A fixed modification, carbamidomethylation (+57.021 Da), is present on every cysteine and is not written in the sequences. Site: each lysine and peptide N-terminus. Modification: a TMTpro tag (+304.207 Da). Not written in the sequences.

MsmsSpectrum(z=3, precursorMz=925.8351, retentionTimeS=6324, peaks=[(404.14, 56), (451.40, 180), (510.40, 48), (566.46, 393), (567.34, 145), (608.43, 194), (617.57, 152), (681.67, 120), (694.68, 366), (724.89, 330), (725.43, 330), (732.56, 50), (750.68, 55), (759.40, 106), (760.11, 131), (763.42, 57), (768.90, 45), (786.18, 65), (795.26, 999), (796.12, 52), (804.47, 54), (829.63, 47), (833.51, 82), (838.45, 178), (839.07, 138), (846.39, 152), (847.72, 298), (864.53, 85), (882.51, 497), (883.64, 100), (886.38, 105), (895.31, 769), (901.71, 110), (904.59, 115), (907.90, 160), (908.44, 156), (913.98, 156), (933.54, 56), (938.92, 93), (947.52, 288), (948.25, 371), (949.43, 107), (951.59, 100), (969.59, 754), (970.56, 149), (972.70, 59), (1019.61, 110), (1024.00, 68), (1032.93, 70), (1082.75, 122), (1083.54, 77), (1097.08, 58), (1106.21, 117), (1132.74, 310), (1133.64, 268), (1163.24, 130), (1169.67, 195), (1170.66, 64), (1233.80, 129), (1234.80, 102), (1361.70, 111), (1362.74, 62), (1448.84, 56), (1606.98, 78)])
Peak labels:
mz,ion
795.26,b13-H2O 2+
895.31,b15-H2O 2+
969.59,y6
882.51,y5
566.46,y2
724.89,b11 2+
1132.74,b8
847.72,b14 2+
947.52,b16 2+
1133.64,b8 iso1
1169.67,y8
451.40,y1
838.45,b14-H2O 2+
617.57,b9 2+
970.56,y6 iso1
567.34,y2 iso1
1163.24,b20 2+
1233.80,b9
1082.75,y7
681.67,b10 2+
1361.70,b10
1019.61,b7
759.40,b12-H2O 2+
1234.80,b9 iso1
951.59,y6-H2O
883.64,y5 iso1
864.53,y5-H2O
833.51,b5
1606.98,b13
1170.66,y8 iso1
1362.74,b10 iso1
1448.84,b11
732.56,b4
510.40,b7 2+
Peptide call: VQSLTDALTQSSASLSSTQDK
How sure: secure, 99%
Other contenders: none close
Modified residues: only the fixed ones; Elemental formula: C104[13C]14H201N27[15N]4O44; Calculated monoisotopic mass: 2774.4795 Da; Error: +1.4 ppm; Share of listed intensity explained: 68%; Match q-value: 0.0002; Protein: Rootletin (Crocc, Q8CJ40); Measured neutral mass: 2774.483 Da; Order not shown by the fragments: V1-L4, D6-A7, S12-A13, S17-Q19

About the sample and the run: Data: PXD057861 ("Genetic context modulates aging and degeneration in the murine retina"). The sample originates from Mus musculus. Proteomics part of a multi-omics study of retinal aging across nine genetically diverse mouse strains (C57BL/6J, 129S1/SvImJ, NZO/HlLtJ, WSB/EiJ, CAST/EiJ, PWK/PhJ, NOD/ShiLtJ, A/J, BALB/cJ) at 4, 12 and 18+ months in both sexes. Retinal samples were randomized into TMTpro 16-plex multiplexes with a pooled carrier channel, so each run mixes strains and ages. The sample: material: retina; mixed conditions: nine mouse strains at 4, 12 and 18 months, both sexes, plus pooled carrier channel. The peptides result from digestion with trypsin. The measurements used Orbitrap Eclipse as the mass spectrometer and CID for fragmentation. Fragments were measured at unit resolution, so match them within 0.5 m/z.